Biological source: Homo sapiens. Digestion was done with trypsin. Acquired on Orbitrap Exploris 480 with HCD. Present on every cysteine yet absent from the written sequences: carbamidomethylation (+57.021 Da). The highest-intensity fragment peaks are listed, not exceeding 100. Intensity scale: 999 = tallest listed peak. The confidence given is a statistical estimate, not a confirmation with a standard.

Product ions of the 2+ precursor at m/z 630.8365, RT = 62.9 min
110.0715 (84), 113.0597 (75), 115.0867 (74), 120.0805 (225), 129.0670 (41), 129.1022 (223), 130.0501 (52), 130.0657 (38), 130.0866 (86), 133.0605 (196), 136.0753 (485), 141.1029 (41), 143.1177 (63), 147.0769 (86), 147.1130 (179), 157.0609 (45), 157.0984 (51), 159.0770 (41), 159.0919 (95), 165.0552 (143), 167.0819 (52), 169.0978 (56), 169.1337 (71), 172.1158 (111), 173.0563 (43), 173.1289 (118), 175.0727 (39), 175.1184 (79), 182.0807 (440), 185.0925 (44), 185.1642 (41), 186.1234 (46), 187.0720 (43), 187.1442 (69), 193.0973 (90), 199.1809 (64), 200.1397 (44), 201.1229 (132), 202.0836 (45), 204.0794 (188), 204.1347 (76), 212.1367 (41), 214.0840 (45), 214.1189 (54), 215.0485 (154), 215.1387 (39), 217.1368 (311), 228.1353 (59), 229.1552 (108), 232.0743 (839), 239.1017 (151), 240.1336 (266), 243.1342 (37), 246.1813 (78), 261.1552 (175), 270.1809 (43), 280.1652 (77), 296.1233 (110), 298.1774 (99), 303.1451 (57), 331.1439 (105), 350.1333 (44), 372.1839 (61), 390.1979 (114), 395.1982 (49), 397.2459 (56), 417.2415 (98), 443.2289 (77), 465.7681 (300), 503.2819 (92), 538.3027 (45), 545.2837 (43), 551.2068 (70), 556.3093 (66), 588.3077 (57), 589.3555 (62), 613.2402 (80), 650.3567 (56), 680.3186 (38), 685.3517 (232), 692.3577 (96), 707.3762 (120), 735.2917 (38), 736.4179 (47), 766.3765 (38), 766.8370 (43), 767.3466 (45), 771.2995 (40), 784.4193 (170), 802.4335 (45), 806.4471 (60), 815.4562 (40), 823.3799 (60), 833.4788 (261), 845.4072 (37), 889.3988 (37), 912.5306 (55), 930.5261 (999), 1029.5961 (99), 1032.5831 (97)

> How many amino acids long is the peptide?
Peptide length = 11 residues.

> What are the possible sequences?
* ACVPPFTIEVK 99%

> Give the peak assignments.
y1 +K at 147.1130, y2 +V at 246.1813, y5 +TIE at 589.3555, y6 +F at 736.4179, y7 +P at 833.4788, y7²⁺ at 417.2415, y8 +P at 930.5261, y8²⁺ at 465.7681, y9 +V at 1029.5961, b2 +AC at 232.0743, b3 +V at 331.1439, y1-H2O at 129.1022, y1-NH3 at 130.0866, y2-NH3 at 229.1552, y7-H2O at 815.4562, a2 at 204.0794, a3 at 303.1451, int. PPFT at 443.2289, int. PPFTI at 556.3093, int. PPFTIE at 685.3517, immonium F at 120.0805

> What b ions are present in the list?
b2 and b3.

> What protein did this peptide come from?
Glycine amidinotransferase, mitochondrial (GATM, P50440), residues 86 to 96.

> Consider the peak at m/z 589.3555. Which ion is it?
That's y5 at m/z 589.3555, in other words the last 5 residues (TIEVK), charge 1+.

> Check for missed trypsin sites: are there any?
The peptide contains none.